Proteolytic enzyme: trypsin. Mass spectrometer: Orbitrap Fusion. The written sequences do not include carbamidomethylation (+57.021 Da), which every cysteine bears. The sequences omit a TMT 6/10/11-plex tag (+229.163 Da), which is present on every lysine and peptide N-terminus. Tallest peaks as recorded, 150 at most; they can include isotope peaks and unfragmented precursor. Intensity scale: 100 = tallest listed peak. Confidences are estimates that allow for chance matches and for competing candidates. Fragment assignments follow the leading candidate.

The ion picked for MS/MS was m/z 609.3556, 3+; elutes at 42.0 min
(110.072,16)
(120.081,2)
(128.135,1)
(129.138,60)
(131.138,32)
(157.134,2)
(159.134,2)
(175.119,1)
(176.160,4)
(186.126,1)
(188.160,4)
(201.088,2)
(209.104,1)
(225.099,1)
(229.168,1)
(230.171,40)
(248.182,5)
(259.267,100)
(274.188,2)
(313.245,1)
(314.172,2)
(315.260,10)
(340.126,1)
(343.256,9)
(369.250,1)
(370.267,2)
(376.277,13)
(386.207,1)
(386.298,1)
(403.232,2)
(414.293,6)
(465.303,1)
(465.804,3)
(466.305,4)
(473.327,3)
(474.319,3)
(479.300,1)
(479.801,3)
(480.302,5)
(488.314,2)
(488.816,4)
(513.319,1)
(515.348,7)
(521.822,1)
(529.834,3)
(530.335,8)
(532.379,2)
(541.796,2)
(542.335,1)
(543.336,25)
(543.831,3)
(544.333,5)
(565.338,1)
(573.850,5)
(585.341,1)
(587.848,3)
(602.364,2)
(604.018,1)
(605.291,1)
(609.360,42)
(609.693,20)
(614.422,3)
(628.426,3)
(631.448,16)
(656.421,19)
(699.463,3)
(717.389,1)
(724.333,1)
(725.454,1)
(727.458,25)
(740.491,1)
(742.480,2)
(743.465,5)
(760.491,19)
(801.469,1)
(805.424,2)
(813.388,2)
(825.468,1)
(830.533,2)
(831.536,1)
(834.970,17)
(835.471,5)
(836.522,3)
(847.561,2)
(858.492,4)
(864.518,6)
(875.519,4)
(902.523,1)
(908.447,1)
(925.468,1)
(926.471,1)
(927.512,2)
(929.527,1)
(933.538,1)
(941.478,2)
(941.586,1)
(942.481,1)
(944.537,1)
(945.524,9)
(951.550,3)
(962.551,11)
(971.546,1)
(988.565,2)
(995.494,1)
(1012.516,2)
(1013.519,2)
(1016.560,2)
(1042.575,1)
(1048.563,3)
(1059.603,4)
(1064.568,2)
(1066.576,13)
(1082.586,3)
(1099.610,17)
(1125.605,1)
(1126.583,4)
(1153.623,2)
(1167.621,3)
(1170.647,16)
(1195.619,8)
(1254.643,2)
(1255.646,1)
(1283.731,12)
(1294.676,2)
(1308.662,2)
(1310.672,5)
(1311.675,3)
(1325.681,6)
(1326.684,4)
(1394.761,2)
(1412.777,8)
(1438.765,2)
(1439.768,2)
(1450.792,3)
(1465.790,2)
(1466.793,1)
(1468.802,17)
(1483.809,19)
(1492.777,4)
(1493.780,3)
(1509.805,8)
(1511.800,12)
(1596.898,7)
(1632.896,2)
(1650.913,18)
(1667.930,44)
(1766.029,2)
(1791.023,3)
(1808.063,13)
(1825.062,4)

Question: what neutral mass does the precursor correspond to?
Neutral mass = 3 × (m/z − 1.00728) = 1825.045 Da.

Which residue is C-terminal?
Lysine (K)

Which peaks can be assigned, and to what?
376.277 y(1) +K, 532.379 y(2) +R, 631.448 y(3) +V, 760.491 y(4) +E, 875.519 y(5) +D, 962.551 y(6) +S, 1099.610 y(7) +H, 1170.647 y(8) +A, 1283.731 y(9) +L, 1412.777 y(10) +E, 1483.809 y(11) +A, 343.256 b(1) +L, 414.293 b(2) +A, 543.336 b(3) +E, 656.421 b(4) +L, 727.458 b(5) +A, 864.518 b(6) +H, 951.550 b(7) +S, 1066.576 b(8) +D, 1195.619 b(9) +E, 1450.792 b(11) +VR, 614.422 y(3)-NH3, 742.480 y(4)-H2O, 743.465 y(4)-NH3, 858.492 y(5)-NH3, 944.537 y(6)-H2O, 945.524 y(6)-NH3, 1082.586 y(7)-NH3, 541.796 y(7)-NH3^2, 1153.623 y(8)-NH3, 1394.761 y(10)-H2O, 1465.790 y(11)-H2O, 933.538 b(7)-H2O, 1048.563 b(8)-H2O, 717.389 b(11)-NH3^2, 315.260 a(1), 386.298 a(2), 628.426 a(4), 699.463 a(5), 836.522 a(6), 1167.621 a(9), 609.360 prec^3, 201.088 int AE, 209.104 int AH, 225.099 int HS, 314.172 int AEL, 340.126 int HSD, 110.072 immonium H, 230.171 intact tag, 128.135 reporter, 129.138 reporter, 131.138 reporter, 609.693 prec^3 iso1, 1466.793 y(11)-H2O iso1

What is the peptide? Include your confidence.
LAELAHSDEVRK
Confidence: very strong
Could also be: none in contention

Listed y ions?
y1, y2, y3, y4, y5, y6, y7, y8, y9, y10 and y11.

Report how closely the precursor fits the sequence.
By calculation the m/z is 609.3561, which means an error of -0.7 ppm.

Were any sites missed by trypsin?
Count: 1. Location: after R11.

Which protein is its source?
Uncharacterized protein YhjR (yhjR, O07572), residues 39 to 50.